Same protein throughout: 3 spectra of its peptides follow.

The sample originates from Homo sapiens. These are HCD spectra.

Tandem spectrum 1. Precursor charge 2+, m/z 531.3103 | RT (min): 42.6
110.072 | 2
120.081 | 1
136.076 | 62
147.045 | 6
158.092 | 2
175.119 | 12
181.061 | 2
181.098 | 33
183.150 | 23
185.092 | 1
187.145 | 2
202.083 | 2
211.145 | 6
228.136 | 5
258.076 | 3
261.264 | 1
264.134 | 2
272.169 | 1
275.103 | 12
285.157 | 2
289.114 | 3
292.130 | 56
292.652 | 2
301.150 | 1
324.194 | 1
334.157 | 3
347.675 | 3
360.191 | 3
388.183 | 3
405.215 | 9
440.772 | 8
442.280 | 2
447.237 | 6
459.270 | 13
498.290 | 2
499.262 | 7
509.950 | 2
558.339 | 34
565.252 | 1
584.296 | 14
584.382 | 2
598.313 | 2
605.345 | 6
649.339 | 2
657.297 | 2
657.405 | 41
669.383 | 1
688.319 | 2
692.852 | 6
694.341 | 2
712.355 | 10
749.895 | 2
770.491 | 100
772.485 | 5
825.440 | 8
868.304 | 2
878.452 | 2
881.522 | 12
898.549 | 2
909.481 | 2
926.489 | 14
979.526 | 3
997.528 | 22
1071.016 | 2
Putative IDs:
1. YQLVVNAVR (0.99)
Interpreted peaks: 770.491 y7, 136.076 Y immonium, 292.130 b2, 657.405 y6, 558.339 y5, 459.270 y4, 275.103 b2-NH3, 881.522 y8-NH3, 175.119 y1, 405.215 b3, 285.157 VNA internal, 898.549 y8, 264.134 a2, 158.092 y1-NH3

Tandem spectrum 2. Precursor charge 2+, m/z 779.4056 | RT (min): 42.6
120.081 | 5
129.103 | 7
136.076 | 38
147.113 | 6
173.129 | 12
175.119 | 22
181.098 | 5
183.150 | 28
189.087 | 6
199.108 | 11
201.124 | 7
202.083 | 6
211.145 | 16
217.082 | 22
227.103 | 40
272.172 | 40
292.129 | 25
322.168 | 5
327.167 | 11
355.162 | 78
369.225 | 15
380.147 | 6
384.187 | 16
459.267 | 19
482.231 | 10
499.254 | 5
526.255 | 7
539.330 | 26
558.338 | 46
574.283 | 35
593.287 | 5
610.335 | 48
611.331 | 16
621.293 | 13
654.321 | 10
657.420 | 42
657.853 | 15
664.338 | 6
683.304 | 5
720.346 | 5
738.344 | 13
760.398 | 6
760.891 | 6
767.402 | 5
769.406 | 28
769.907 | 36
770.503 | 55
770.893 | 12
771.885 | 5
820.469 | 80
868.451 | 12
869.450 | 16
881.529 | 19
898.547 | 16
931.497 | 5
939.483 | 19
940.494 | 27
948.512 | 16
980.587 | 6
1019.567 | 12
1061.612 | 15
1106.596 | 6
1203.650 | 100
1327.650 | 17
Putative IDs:
1. PEQPSAQPLPGSPPR (0.99)
Interpreted peaks: 1203.650 y12, 820.469 y8, 355.162 b3, 610.335 y6, 227.103 b2, 272.172 y2, 183.150 PL-CO internal, 175.119 y1, 384.187 QPSA internal, 211.145 PL internal, 369.225 y3, 738.344 b7, 770.893 precursor-NH3²⁺, 1019.567 y10, 199.108 a2, 327.167 a3, 1106.596 y11, 931.497 y9-NH3

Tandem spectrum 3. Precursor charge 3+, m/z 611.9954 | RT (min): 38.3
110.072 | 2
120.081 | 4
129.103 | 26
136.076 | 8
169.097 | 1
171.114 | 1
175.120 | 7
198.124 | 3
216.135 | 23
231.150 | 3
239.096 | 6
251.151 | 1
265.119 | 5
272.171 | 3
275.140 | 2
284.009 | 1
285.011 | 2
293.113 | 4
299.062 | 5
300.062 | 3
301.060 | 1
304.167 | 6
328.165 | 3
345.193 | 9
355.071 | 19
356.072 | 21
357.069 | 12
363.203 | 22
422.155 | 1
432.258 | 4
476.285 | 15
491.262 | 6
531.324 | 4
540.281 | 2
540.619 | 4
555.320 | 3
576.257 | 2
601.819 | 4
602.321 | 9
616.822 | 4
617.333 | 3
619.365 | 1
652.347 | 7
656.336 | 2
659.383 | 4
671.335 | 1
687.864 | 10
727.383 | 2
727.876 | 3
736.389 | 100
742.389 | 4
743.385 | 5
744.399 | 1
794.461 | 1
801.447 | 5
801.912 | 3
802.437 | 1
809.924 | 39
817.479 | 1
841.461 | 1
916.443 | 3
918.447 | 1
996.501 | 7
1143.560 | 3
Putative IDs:
1. SKFPAAGMSRPLDTSLR (0.99)
Interpreted peaks: 736.389 y14²⁺, 809.924 y15²⁺, 216.135 b2, 363.203 b3, 476.285 y4, 687.864 y13²⁺, 345.193 b3-H2O, 175.120 y1, 652.347 y12²⁺, 491.262 y14³⁺, 801.447 y7, 616.822 y11²⁺, 120.081 F immonium, 198.124 b2-H2O, 727.876 y14-NH3²⁺, 727.383 y14-H2O²⁺, 540.281 y15³⁺, 169.097 PA internal, 671.335 b13-NH3²⁺

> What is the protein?
Suppressor of cytokine signaling 3 (SOCS3, O14543).

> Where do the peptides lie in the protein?
SKFPAAGMSRPLDTSLR (5-21), YQLVVNAVR (31-39), PEQPSAQPLPGSPPR (148-162).

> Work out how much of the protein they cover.
The coverage comes to 41 of 225 residues, or 18%.